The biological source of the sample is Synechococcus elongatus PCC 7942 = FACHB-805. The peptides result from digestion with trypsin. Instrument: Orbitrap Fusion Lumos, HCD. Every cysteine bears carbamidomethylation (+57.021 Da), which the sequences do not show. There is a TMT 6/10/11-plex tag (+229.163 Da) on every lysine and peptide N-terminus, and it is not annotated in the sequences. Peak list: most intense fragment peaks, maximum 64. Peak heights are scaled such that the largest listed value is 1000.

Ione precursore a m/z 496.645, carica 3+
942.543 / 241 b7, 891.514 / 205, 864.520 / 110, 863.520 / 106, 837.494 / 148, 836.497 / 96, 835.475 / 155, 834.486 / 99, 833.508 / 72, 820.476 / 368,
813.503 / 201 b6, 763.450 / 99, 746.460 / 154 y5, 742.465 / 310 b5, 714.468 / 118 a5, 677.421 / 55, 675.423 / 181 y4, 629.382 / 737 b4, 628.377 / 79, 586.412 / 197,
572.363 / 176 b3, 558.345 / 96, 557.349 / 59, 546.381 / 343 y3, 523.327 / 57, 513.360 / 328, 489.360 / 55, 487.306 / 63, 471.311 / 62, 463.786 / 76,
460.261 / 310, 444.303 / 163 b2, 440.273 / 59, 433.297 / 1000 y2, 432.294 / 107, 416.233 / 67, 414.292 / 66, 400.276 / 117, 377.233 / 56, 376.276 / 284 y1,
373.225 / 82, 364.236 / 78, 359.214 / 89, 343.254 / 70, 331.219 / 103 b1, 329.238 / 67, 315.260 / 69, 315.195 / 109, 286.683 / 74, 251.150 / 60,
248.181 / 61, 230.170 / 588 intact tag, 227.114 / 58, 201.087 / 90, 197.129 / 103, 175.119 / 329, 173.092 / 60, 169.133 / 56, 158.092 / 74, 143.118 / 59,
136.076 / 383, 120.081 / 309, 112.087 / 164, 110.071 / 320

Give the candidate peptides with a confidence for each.
TIQGLAELGK [firm, 99%]

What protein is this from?
Protein splicing (Intein) site (Synpcc7942_1609, Q31MT0), residues 47 to 56; it is shared, with other genes numbering 1.

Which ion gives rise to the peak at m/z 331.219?
The m/z 331.219 peak is b1, meaning the first residue (T), charge 1+.